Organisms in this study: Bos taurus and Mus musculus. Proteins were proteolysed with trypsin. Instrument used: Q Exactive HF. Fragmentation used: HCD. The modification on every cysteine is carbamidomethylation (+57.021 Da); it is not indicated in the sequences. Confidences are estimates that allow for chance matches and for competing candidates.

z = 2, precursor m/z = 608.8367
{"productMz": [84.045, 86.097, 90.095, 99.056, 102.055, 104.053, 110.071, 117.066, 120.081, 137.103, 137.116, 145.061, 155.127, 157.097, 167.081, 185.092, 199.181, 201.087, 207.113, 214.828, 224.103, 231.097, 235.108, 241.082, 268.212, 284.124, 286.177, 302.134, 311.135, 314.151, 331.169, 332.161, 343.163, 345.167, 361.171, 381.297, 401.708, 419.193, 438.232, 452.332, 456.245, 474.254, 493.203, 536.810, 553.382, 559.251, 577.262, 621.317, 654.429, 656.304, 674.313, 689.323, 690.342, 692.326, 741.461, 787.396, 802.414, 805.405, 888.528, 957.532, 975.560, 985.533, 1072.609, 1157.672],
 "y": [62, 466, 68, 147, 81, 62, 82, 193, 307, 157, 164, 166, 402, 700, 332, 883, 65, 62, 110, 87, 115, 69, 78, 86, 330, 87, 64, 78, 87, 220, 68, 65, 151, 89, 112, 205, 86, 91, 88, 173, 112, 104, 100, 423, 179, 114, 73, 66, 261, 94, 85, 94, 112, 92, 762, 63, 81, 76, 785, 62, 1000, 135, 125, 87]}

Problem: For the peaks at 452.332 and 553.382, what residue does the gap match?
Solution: The gap is 101.050, which matches threonine (T), residue mass 101.048.

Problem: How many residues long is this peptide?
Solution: A total of 12 residues.

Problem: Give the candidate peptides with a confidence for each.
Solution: GSPSFSTTALLK(+8.01)
Confidence in the match: confident, 99%

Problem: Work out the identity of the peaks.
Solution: 86.10 L/I immonium, 117.07 a_2+, 120.08 F immonium, 137.12 y_1-H2O+, 145.06 b_2+, 155.13 y_1+, 157.10 internal-SP-CO, 167.08 internal-SP-H2O, 185.09 internal-SP, 207.11 internal-SF-CO, 224.10 b_3-H2O+, 235.11 internal-SF, 268.21 y_2+, 286.18 internal-TAL, 311.14 b_4-H2O+, 314.15 internal-PSF-H2O, 332.16 internal-PSF, 361.17 internal-STTA, 381.30 y_3+, 419.19 internal-SPSF, 452.33 y_4+, 536.81 y_10++, 553.38 y_5+, 654.43 y_6+, 741.46 y_7+, 888.53 y_8+, 975.56 y_9+, 1072.61 y_10+

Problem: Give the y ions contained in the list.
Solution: y1, y2, y3, y4, y5, y6, y7, y8, y9 and y10.

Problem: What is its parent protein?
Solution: Cadherin-related family member 1 (CDHR1, Q8WN91, Bos taurus), residues 663 to 674 (other genes whose proteins hold it: 1).

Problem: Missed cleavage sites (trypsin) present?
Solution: None.

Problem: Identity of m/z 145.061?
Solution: The peak at m/z 145.061 comes from b_2+, that is, the first 2 residues (GS), charge 1+.